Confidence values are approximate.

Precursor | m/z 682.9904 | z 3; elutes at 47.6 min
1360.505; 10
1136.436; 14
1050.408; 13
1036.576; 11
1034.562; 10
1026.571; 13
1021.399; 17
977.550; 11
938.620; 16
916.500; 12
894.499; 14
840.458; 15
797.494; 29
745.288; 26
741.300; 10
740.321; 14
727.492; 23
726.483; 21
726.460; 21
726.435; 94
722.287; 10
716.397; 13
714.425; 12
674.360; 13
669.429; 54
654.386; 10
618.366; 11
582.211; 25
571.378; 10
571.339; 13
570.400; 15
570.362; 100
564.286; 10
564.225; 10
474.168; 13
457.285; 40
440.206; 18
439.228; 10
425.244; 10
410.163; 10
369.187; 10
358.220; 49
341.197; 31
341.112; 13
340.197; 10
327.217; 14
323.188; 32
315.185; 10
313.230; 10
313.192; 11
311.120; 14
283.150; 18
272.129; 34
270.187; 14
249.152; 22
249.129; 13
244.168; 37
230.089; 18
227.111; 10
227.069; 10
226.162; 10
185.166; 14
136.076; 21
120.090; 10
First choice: DGVYM(ox)YFEDNAGVIVNPK, confident, 99%
Elemental formula: C92H135N21O30S
Theoretical neutral mass: 2045.9404 Da
Precursor error: +4.4 ppm
Intensity explained: 47%
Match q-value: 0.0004
Observed mass: 2045.949 Da
Stretches of unproven order: D1-V3, Y4-M5, F7-E8, P17-K18
Interpreted peaks:
1360.505; 10 b12-H2O
1136.436; 14 b9
1050.408; 13 n/a
1036.576; 11 n/a
1034.562; 10 n/a
1026.571; 13 y10
1021.399; 17 b8
977.550; 11 n/a
938.620; 16 n/a
916.500; 12 n/a
894.499; 14 y9-NH3
840.458; 15 n/a
797.494; 29 y8
745.288; 26 b6
741.300; 10 n/a
740.321; 14 n/a
727.492; 23 n/a
726.483; 21 n/a
726.460; 21 y7
726.435; 94 n/a
722.287; 10 n/a
716.397; 13 n/a
714.425; 12 n/a
674.360; 13 n/a
669.429; 54 y6
654.386; 10 n/a
618.366; 11 n/a
582.211; 25 b5
571.378; 10 n/a
571.339; 13 n/a
570.400; 15 n/a
570.362; 100 y5
564.286; 10 n/a
564.225; 10 b5-H2O
474.168; 13 YM(ox)Y internal
457.285; 40 y4
440.206; 18 n/a
439.228; 10 n/a
425.244; 10 n/a
410.163; 10 n/a
369.187; 10 n/a
358.220; 49 y3
341.197; 31 y3-NH3
341.112; 13 n/a
340.197; 10 y3-H2O
327.217; 14 n/a
323.188; 32 n/a
315.185; 10 n/a
313.230; 10 n/a
313.192; 11 n/a
311.120; 14 n/a
283.150; 18 n/a
272.129; 34 b3
270.187; 14 GVI internal
249.152; 22 n/a
249.129; 13 n/a
244.168; 37 y2
230.089; 18 n/a
227.111; 10 n/a
227.069; 10 n/a
226.162; 10 n/a
185.166; 14 n/a
136.076; 21 imm(Y)
120.090; 10 n/a

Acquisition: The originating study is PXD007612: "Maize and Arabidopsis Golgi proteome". Organisms in this study: Arabidopsis thaliana and Zea mays. Protein cleavage by trypsin. Data acquired on TripleTOF 5600.